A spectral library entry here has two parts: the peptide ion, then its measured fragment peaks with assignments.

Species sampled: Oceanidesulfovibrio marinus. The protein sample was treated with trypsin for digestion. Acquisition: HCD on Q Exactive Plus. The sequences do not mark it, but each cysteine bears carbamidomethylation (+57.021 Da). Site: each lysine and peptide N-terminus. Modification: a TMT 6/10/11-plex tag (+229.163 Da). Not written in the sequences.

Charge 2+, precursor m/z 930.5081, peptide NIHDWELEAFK
101.0712; 5
102.0552; 6 = imm. E
103.3868; 12
103.3912; 8
103.4424; 9
103.4469; 5
110.0715; 10 = imm. H
133.0429; 12
136.0755; 38
176.1594; 6
181.0971; 5
187.0710; 5
212.1026; 9
213.0873; 5
230.1700; 57 = whole tag
240.0975; 6
292.1286; 11
297.1185; 5
315.1295; 8
340.1608; 7
344.2124; 32 = b1
345.1960; 20
375.1655; 7
376.2749; 77 = y1
429.3017; 15 = a2
457.2964; 31 = b2
489.3587; 23
523.3436; 14 = y2
552.2823; 7
594.3798; 19 = y3
604.3864; 6
605.3123; 10
632.3456; 15
661.4080; 16
676.3498; 29
699.3896; 12
699.8909; 19
709.3823; 53 = b4
723.4223; 13 = y4
789.4340; 21
808.4769; 15
815.4245; 6
836.5068; 14 = y5
851.9388; 5
895.4594; 7 = b5
897.9979; 100
918.4767; 16
921.4972; 19 = precursor-H2O 2+
945.5361; 16
965.5497; 9 = y6
1024.5023; 12 = b6
1046.5299; 9
1059.6277; 5
1137.5919; 5 = b7
1151.6295; 31 = y7
1232.6012; 11
1233.6014; 12
1266.6466; 23
1337.6650; 7 = b9
1398.7811; 7
1403.7155; 17 = y9
1484.7373; 6 = b10
1701.8802; 8
1702.8778; 14
Estimated confidence: 99%